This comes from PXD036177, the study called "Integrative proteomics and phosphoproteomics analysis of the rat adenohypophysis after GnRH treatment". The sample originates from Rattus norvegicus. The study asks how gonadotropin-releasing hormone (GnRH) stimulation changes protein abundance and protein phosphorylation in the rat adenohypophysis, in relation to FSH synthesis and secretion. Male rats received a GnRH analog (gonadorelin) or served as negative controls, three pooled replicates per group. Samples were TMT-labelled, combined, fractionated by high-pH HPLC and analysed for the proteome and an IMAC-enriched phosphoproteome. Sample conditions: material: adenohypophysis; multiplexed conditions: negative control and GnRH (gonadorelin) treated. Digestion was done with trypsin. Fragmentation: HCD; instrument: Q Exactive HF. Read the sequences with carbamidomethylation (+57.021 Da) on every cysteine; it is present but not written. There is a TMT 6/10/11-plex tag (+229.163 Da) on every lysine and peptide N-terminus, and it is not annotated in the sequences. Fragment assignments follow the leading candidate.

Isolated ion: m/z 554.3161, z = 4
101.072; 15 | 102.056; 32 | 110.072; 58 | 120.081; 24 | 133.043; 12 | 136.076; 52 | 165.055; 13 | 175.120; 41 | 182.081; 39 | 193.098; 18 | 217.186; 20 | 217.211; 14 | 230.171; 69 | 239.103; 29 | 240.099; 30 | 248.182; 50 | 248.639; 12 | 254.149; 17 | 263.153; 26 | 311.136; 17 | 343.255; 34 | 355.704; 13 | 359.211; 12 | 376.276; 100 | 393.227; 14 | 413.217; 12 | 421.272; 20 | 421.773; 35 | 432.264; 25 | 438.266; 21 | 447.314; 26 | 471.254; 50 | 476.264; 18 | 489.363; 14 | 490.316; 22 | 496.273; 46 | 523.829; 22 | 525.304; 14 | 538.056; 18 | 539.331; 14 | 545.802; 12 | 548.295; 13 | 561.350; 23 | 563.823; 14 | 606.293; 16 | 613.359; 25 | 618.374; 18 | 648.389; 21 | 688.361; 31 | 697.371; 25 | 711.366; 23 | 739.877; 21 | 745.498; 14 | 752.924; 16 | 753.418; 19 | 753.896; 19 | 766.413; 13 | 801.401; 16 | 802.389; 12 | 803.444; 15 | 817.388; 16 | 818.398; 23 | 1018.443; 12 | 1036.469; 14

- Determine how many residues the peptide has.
  13 amino acid residues.

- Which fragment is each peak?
  * 376.276 = y1
* 447.314 = y2
* 561.350 = y3
* 752.924 = y9²⁺
* 803.444 = y10²⁺
* 359.211 = b1
* 496.273 = b2
* 248.639 = b2²⁺
* 355.704 = b4²⁺
* 413.217 = b5²⁺
* 476.264 = b8³⁺
* 102.056 = imm. E
* 110.072 = imm. H
* 230.171 = cleaved tag

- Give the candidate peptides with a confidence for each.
  EHLTDEDKLNNAK
Probability correct: 99%

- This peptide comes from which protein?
  Plastin 1 (Pls1, A0A0G2QC04), residues 581 to 593 (other genes whose proteins hold it: 1).

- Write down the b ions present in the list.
  b1, b2, b4, b5 and b8.